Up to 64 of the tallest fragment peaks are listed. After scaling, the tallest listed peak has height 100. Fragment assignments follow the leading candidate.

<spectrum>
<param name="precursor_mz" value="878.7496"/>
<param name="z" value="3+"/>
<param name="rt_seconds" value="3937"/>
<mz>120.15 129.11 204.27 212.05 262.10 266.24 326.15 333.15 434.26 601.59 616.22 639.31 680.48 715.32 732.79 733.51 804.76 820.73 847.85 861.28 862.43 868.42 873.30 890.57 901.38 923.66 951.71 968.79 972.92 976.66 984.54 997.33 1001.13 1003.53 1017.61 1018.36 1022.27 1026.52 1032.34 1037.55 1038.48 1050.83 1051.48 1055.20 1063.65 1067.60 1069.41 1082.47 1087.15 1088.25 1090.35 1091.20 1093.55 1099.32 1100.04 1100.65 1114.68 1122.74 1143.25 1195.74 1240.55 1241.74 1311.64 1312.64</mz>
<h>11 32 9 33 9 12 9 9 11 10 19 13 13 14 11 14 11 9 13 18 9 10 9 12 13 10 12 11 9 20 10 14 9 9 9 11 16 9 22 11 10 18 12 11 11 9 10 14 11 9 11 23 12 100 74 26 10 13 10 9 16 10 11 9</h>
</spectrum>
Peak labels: y5 = 616.22 | y6 +V = 715.32 | y9 +NTY = 1093.55 | y10 +F = 1240.55 | y11 +A = 1311.64 | y20(2+) = 1087.15 | b3 +TGC = 262.10 | b11 = 1022.27 | y1-H2O = 129.11 | b20-H2O(2+) = 1001.13 | b21-H2O(2+) = 1069.41 | imm F = 120.15 | y10 iso1 = 1241.74 | y11 iso1 = 1312.64
Proposed peptide: TGCSLMGASVDSTLAFNTYVHFQGK
Estimated probability: 90%
Modified residues: none
Theoretical neutral mass: 2633.2254 Da
Error: +0.6 ppm
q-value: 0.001
Source protein: Angiotensinogen (AGT, P01019)
Protein's organism: Homo sapiens
Order not shown by the fragments: T1-C3, S4-L5, M6-D11, S12-L14, N17-Y19, H21-K25

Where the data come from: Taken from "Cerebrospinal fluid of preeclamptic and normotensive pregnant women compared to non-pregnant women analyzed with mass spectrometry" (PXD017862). The biological source of the sample is Homo sapiens. CSF (1 mL) taken before anesthetic administration, centrifuged within one hour, stored at -80 °C; label-free LC-MS/MS on an Orbitrap Fusion Lumos. Sample conditions: material: cerebrospinal fluid. The proteins were cleaved with trypsin. Instrument: Orbitrap Fusion Lumos; fragmentation: HCD. Fragment masses are of low resolution, good to about 0.5 m/z.